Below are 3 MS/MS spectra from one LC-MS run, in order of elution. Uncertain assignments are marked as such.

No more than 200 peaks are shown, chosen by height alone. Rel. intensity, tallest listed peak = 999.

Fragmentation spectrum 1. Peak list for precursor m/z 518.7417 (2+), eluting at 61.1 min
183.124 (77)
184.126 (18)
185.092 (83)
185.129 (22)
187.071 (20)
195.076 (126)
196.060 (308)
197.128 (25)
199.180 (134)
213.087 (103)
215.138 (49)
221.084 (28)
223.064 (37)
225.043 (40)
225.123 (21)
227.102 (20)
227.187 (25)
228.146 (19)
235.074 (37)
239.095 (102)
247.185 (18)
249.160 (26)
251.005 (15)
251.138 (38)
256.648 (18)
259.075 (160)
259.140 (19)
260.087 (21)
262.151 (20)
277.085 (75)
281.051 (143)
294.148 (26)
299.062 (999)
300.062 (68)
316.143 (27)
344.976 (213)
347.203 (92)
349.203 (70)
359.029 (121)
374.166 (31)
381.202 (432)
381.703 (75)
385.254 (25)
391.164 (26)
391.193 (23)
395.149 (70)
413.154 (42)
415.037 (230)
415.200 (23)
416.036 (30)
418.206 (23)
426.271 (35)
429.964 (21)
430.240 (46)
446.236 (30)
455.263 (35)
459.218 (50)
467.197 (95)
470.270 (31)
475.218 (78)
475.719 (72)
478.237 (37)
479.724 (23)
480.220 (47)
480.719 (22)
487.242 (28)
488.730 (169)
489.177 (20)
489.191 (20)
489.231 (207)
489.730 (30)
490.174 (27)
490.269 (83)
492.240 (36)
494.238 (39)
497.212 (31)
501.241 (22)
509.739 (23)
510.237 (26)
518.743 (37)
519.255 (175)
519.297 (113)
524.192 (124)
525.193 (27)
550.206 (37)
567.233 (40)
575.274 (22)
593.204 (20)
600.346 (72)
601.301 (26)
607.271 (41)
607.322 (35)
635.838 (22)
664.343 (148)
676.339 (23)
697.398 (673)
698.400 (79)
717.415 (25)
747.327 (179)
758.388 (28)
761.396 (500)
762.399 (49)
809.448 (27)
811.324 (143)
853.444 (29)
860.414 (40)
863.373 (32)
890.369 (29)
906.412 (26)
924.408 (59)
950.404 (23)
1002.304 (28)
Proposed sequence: none found
Some peaks fit a peptide that may have been co-isolated: EM[Oxidation]PGLM[Oxidation]ATR (2+), giving 277.085: b2, 347.203: y3, 494.238: y4, 607.322: y5, 664.343: y6, 761.396: y7

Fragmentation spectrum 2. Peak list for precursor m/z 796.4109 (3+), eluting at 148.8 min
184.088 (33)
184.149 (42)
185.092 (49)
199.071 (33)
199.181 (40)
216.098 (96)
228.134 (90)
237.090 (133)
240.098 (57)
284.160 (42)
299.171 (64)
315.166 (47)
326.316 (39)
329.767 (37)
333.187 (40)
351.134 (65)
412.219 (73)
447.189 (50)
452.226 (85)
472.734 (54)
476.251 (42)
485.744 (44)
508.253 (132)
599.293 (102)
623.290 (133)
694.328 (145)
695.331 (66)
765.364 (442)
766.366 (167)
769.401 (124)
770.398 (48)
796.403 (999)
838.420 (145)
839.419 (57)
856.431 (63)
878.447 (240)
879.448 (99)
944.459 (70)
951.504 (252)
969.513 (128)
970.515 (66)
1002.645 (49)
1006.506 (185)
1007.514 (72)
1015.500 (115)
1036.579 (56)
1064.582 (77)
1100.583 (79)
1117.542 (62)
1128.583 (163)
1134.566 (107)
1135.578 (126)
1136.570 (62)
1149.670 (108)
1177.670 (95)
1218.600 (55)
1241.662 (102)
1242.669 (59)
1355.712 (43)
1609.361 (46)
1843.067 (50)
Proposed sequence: no reliable match
Some peaks fit a peptide that may have been co-isolated: AM[Oxidation]RPSGTLNAIINAM[Oxidation] (2+), giving 237.090: y2, 351.134: y3, 944.459: b9, 1015.500: b10, 1128.583: b11, 1241.662: b12, 1355.712: b13

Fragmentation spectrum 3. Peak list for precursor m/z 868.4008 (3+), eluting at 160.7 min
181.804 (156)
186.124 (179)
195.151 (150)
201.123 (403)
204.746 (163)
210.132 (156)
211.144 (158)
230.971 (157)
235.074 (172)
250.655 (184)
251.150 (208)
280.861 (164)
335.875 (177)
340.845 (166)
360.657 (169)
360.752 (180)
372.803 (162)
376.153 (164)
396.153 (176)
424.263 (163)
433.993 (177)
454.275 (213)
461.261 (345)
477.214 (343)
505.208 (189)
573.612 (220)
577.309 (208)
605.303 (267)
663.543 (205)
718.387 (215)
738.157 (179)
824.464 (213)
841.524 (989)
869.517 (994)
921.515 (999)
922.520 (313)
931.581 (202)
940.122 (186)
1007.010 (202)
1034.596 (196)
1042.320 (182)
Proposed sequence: none found

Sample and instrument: The sample is from Chlorobaculum tepidum TLS. Conditions of this sample: material: whole cell lysate; time: 40 hours post incubation. Proteolysis: trypsin. The fragments were produced by HCD.